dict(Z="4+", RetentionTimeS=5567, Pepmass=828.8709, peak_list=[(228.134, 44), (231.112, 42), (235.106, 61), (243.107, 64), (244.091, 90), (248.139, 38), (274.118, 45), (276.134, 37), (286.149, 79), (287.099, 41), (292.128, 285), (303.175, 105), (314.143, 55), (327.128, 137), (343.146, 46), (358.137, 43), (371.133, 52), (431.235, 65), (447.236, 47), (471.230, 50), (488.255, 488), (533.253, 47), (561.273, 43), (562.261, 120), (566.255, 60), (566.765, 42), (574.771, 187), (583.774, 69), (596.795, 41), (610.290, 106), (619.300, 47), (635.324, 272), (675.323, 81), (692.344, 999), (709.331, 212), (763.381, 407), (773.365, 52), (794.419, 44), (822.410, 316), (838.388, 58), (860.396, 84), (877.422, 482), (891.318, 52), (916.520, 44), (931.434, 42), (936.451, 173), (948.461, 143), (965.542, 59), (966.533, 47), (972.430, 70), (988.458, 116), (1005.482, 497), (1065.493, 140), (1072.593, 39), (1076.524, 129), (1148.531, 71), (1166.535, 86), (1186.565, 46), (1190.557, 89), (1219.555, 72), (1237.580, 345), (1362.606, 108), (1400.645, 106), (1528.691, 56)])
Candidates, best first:
* KGNFDFINETAYQFGSMGDNAGANAGFGQQR (confidence 0.99)
Modified residues: none
Molecular formula: C143H206N42O48S
Calculated monoisotopic mass: 3311.4690 Da
Mass error: -4.4 ppm
Backbone bonds with an ion: 23 of 30
Source protein: Alginate export domain-containing protein (NITMOv2_4425, A0A0K2GIM6)
Position in protein: 354-384
Protein's organism: Nitrospira moscoviensis
Peaks accounted for: [(228.134, "int(IN)"), (235.106, "int(AY)"), (243.107, "int(NAG)"), (244.091, "int(NE)"), (248.139, "int(QF-CO)"), (276.134, "int(QF)"), (286.149, "y2-NH3"), (287.099, "int(GDN)"), (292.128, "int(YQ)"), (303.175, "y2"), (314.143, "int(GQQ)"), (358.137, "int(GDNA)"), (431.235, "y3"), (447.236, "b4"), (471.230, "y4-NH3"), (488.255, "y4"), (533.253, "b9++"), (562.261, "b5"), (574.771, "b10-H2O++"), (583.774, "b10++"), (610.290, "b11-H2O++"), (619.300, "b11++"), (635.324, "y5"), (675.323, "y6-NH3"), (692.344, "y6"), (709.331, "b6"), (763.381, "y7"), (794.419, "a7"), (822.410, "b7"), (838.388, "b14++"), (860.396, "y8-NH3"), (877.422, "y8"), (931.434, "y9-NH3"), (936.451, "b8"), (948.461, "y9"), (988.458, "y10-NH3"), (1005.482, "y10"), (1065.493, "b9"), (1076.524, "y11"), (1148.531, "b10-H2O"), (1166.535, "b10"), (1190.557, "y12"), (1219.555, "b11-H2O"), (1237.580, "b11"), (1362.606, "y14"), (1400.645, "b12"), (1528.691, "b13")]

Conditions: The origin of the sample is Nitrospira moscoviensis. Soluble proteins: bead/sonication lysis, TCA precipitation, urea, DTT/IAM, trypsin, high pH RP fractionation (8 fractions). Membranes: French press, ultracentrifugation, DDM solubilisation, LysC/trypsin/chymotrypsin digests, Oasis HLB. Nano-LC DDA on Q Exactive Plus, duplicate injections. Sample details: run type: fraction series; strain: M-1; genome: NZ_CP011801.1; material: cells; medium: NOB mineral salts medium with nitrite; setting: membrane bioreactor, steady state; extract: soluble protein fraction, high pH reversed-phase fractionated; fraction: high pH fraction 6. Protease used: trypsin.